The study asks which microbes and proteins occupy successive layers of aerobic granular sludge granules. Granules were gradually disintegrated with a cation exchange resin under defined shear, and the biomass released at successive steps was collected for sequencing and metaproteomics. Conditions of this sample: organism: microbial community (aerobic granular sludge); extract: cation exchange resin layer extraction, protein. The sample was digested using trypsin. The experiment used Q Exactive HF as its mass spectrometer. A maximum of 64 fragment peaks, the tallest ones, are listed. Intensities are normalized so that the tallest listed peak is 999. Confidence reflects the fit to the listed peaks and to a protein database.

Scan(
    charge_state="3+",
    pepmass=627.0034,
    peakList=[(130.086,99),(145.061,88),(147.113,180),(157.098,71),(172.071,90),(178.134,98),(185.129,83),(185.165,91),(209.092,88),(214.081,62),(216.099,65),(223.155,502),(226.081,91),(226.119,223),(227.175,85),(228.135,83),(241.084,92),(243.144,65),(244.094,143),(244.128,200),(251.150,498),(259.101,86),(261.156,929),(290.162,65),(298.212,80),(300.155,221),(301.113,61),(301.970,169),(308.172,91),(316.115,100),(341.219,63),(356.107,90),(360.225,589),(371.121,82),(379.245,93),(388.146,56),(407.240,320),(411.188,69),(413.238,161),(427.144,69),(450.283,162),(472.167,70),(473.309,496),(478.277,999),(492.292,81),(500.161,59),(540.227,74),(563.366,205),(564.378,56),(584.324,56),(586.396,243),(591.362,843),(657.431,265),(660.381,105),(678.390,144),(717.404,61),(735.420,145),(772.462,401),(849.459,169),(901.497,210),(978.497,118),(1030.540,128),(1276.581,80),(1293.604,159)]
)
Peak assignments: 147.113: y1 +K, 261.156: y2 +N, 360.225: y3 +V, 473.309: y4 +L, 586.396: y5 +L, 657.431: y6 +A, 772.462: y7 +D, 901.497: y8 +E, 1030.540: y9 +E, 251.150: b2 +HI, 308.172: b3 +G, 407.240: b4 +V, 478.277: b5 +A, 591.362: b6 +I, 678.390: b7 +S, 735.420: b8 +G, 849.459: b9 +N, 978.497: b10 +E, 1293.604: b13 +EDA, 130.086: y1-NH3, 243.144: y2-H2O, 244.128: y2-NH3, 290.162: b3-H2O, 660.381: b7-H2O, 717.404: b8-H2O, 1276.581: b13-NH3, 223.155: a2, 379.245: a4, 450.283: a5, 563.366: a6, 145.061: internal-SG, 157.098: internal-GV, 172.071: internal-GN, 185.129: internal-AI, 216.099: internal-NE-CO, 226.081: internal-NE-H2O, 227.175: internal-LL, 228.135: internal-GVA, 244.094: internal-NE, 298.212: internal-ALL, 300.155: internal-DAL, 301.113: internal-GNE, 316.115: internal-EDA, 341.219: internal-IGVA, 388.146: internal-SGNE, 413.238: internal-DALL
Interpretation: HIGVAISGNEEDALLVNK, very high
PTMs: none
Molecular formula: C81H135N23O28
Share of listed intensity explained: 86%
Bonds covered: 16 of 17
Neutral mass: 1877.988 Da